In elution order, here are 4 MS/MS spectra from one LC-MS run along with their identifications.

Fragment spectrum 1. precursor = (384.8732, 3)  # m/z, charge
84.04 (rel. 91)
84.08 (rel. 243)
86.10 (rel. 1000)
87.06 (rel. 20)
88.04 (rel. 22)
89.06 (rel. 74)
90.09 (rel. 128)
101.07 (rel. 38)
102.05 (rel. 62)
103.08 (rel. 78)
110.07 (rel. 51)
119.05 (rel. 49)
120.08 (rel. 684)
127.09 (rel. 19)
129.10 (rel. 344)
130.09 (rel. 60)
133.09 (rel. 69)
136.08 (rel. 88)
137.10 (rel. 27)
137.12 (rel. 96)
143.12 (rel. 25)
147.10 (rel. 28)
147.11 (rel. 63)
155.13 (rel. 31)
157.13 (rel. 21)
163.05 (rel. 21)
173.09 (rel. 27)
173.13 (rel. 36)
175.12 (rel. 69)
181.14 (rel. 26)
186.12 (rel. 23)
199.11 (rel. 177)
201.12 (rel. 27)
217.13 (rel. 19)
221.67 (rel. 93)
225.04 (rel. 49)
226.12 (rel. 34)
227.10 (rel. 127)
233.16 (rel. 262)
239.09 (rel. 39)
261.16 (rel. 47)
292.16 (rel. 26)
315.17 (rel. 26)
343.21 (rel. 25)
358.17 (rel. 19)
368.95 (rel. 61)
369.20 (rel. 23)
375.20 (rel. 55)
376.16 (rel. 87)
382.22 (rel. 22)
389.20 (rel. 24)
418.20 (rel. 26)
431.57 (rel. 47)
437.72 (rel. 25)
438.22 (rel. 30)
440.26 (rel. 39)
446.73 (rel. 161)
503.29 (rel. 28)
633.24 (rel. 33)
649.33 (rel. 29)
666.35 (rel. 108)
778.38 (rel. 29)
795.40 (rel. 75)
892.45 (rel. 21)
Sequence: LFPEYKNNK
How sure: 99%
Modified residues: none
Chemical formula: C54H81N13O15
Bond coverage: 7 of 8
Peaks accounted for:
86.10	L/I immonium
120.08	F immonium
129.10	y_1-H2O
233.16	a_2
84.08	K-NH3 immonium
199.11	int PE-CO
446.73	b_7^2
227.10	int PE
666.35	y_5
84.04	E-H2O immonium
136.08	Y immonium
795.40	y_6
147.11	y_1
102.05	E immonium
130.09	y_1-NH3
375.20	y_3
261.16	b_2
438.22	b_7-NH3^2
778.38	y_6-NH3
649.33	y_5-NH3
503.29	y_4
292.16	int YK
437.72	b_7-H2O^2
389.20	y_6-H2O^2
892.45	b_7
87.06	N immonium
358.17	y_3-NH3

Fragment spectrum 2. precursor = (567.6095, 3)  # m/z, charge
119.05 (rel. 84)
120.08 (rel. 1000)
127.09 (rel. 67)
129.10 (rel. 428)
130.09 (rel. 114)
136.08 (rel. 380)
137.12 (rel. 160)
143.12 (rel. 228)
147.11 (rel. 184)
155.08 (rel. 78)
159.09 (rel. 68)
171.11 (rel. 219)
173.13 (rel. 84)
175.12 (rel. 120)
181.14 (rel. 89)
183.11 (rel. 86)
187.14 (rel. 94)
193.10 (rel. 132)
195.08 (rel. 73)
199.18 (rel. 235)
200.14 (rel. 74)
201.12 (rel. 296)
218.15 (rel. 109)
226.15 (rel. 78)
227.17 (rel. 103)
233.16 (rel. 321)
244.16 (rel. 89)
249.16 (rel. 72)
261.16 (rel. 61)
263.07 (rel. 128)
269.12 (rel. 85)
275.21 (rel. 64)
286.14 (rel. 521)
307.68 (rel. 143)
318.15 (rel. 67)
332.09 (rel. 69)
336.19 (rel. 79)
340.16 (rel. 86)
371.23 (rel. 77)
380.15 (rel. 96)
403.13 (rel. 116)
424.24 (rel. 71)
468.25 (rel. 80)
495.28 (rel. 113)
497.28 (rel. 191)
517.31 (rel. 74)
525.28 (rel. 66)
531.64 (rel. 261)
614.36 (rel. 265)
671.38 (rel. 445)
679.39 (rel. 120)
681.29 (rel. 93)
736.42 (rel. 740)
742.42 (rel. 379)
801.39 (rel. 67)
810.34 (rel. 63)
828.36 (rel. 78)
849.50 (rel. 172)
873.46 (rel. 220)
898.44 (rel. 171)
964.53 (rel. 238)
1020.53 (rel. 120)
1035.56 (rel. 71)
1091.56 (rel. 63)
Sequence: LFDM[+15.9949]SAFMAGPGNAKK
How sure: 99%
Modified residues: oxidation on M4
Chemical formula: C75H117N19O22S2
Bond coverage: 10 of 15
Peaks accounted for:
120.08	F immonium
671.38	y_7
129.10	y_1-H2O
742.42	y_8
233.16	a_2
614.36	y_6
873.46	y_9
147.11	y_1
307.68	y_6^2
1020.53	y_10
130.09	y_1-NH3
681.29	b_6
340.16	int PGNA
269.12	int PGN
468.25	int PGNAK
336.19	y_7^2
828.36	b_7
517.31	y_5
275.21	y_2
1091.56	y_11
810.34	b_7-H2O
261.16	b_2

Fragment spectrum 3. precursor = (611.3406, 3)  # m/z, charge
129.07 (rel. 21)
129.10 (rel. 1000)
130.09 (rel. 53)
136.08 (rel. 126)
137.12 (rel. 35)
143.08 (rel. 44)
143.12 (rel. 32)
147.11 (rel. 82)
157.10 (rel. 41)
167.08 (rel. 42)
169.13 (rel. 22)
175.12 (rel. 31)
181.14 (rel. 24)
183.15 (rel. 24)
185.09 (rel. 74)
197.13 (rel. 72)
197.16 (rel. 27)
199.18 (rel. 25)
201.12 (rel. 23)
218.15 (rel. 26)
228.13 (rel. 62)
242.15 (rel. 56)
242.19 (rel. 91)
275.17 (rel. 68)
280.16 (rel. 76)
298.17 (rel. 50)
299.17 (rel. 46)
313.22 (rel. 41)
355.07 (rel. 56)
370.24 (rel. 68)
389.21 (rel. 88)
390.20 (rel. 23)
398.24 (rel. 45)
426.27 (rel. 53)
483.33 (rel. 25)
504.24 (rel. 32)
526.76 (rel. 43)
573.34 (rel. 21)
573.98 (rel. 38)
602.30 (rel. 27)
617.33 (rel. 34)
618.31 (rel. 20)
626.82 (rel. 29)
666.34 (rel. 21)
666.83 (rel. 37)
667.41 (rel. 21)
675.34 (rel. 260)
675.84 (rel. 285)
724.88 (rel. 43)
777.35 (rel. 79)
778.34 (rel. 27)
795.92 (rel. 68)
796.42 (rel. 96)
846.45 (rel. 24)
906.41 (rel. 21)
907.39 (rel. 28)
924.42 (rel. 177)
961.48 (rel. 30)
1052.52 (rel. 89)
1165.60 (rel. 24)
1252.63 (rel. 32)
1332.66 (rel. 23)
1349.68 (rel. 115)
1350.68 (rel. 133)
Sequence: IKAAVPSIKFC[+57.0215]LDNGAK
How sure: 99%
Modified residues: carbamidomethylation on C11
Chemical formula: C82H138N22O23S
Bond coverage: 15 of 16
Peaks accounted for:
129.10	y_1-H2O
675.84	y_12^2 iso1
675.34	y_12^2
924.42	y_8
1350.68	y_12 iso1
1349.68	y_12
796.42	y_15^2 iso1
242.19	b_2
1052.52	y_9
389.21	y_4
147.11	y_1
777.35	y_7
280.16	int PSI-H2O
370.24	int KAAV
275.17	y_3
795.92	y_15^2
242.15	int AAV
426.27	int PSIK
130.09	y_1-NH3
298.17	int PSI
526.76	y_9^2
724.88	y_13^2
313.22	b_3
666.83	y_12-NH3^2
617.33	y_6
504.24	y_5
1252.63	y_11
626.82	y_11^2
907.39	y_8-NH3
218.15	y_2
483.33	b_5
1165.60	y_10
1332.66	y_12-NH3
201.12	y_2-NH3
666.34	y_12-H2O^2
573.34	int PSIKF
667.41	b_7
906.41	y_8-H2O

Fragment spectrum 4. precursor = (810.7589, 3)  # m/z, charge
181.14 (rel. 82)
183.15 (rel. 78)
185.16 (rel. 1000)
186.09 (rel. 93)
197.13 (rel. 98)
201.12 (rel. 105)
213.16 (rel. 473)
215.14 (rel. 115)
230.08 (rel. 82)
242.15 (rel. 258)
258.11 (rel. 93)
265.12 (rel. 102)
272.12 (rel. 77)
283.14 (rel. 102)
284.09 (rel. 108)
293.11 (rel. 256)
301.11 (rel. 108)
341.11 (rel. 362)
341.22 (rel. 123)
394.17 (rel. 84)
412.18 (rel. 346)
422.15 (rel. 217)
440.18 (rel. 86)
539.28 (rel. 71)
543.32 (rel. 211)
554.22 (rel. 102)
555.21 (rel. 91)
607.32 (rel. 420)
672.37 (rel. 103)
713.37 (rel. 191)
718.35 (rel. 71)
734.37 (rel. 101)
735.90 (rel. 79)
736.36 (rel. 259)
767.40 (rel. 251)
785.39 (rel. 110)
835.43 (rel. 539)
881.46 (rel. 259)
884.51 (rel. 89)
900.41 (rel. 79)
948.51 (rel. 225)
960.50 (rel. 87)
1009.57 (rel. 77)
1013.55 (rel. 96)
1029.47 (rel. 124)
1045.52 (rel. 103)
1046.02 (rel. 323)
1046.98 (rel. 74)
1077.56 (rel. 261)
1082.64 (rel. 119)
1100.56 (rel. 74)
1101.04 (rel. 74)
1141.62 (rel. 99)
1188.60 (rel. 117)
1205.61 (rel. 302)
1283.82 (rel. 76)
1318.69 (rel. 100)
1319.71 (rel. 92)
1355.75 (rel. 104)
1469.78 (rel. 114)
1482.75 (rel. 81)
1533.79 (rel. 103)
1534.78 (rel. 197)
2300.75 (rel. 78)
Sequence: VIQGDGVDINTLQEIVEGM[+15.9949]KQK
How sure: 99%
Modified residues: oxidation on M19
Chemical formula: C103H176N28O37S
Bond coverage: 11 of 21
Peaks accounted for:
185.16	a_2
835.43	y_7
213.16	b_2
607.32	y_5
1205.61	y_10
1077.56	y_9
736.36	y_6
881.46	y_15^2
242.15	int IQ
767.40	y_13^2
948.51	y_8
543.32	y_5-CH4SO
341.22	b_3
1188.60	y_10-NH3
215.14	int TL
1469.78	y_13-CH4SO
301.11	int QGD
1355.75	y_12-CH4SO
672.37	y_6-CH4SO
1045.52	y_19^2
1533.79	y_13
1318.69	y_11
197.13	int TL-H2O
186.09	int QG
258.11	int QE
884.51	y_8-CH4SO
230.08	int GDG
1482.75	b_14
272.12	int DGV
1101.04	y_20-NH3^2
718.35	y_6-H2O
539.28	y_9^2

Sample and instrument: The sample was sourced from Homo sapiens. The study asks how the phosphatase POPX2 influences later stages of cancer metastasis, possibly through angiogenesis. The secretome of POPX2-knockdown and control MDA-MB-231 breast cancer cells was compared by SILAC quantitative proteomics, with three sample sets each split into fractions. Experimental condition: strain: MDA-MB-231; material: conditioned medium (secretome); method: SILAC, Q Exactive. Proteins were digested with trypsin. Fragmentation used: HCD.